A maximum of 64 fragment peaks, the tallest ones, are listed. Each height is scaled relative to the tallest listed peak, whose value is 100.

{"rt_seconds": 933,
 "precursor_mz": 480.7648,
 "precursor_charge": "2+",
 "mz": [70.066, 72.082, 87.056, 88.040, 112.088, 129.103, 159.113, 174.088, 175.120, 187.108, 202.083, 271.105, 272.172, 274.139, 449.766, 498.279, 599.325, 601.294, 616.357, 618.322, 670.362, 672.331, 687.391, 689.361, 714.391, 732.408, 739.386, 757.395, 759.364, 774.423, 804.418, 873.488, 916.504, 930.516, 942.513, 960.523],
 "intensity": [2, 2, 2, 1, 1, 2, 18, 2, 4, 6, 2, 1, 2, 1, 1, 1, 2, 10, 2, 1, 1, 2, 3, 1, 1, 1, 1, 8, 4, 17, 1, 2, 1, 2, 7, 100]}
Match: SVSATSRPR - 0.99
Modifications: none
Theoretical neutral mass: 959.5148 Da
Error: +0.2 ppm
Matched intensity: 80%
Backbone bonds with an ion: 6 of 8
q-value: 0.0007
Protein: Patatin-like phospholipase domain-containing protein 6 (PNPLA6, Q8IY17)
Residues whose order the peaks leave open: T5-R7
Ion assignments: y1 (175.120), y2 (272.172), y5 (616.357), y6 (687.391), y7 (774.423), y8 (873.488), b2 (187.108), b3 (274.139), b7 (689.361), y4-NH3 (498.279), y5-NH3 (599.325), y6-NH3 (670.362), y7-NH3 (757.395), b7-NH3 (672.331), a2 (159.113), precursor (960.523), imm P (70.066), imm V (72.082), imm R-NH3 (112.088)

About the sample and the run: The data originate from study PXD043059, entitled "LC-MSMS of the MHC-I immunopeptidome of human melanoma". This sample is of Homo sapiens origin. Enzyme: none (no digestion step). Measurements were performed with orbitrap as the instrument.